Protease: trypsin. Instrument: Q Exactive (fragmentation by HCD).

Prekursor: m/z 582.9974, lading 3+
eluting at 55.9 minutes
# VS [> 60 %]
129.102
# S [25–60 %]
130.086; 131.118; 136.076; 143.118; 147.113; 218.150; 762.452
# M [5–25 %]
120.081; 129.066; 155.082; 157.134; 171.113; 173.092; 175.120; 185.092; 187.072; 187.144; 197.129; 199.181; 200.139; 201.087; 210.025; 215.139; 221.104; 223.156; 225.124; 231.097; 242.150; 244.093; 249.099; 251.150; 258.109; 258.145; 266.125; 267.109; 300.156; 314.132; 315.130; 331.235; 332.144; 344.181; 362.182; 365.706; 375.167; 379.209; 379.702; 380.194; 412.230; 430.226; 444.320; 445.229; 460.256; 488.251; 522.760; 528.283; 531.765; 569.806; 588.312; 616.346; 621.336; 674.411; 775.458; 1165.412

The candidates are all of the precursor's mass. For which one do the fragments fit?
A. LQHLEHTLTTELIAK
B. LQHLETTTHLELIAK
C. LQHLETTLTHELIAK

A
Counting the matched b and y ions gives 11 for A, 7 for B and 7 for C.

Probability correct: 99%
Annotation: 147.113: y(1); 218.150: y(2); 331.235: y(3); 444.320: y(4); 674.411: y(6); 775.458: y(7); 242.150: b(2); 379.209: b(3); 621.336: b(5); 379.702: b(6)^2; 430.226: b(7)^2; 129.102: y(1)-H2O; 130.086: y(1)-NH3; 200.139: y(2)-H2O; 225.124: b(2)-NH3; 362.182: b(3)-NH3; 528.283: b(9)-H2O^2; 332.144: internal TTE; 344.181: internal TEL; 380.194: internal HLE; 445.229: internal LTTE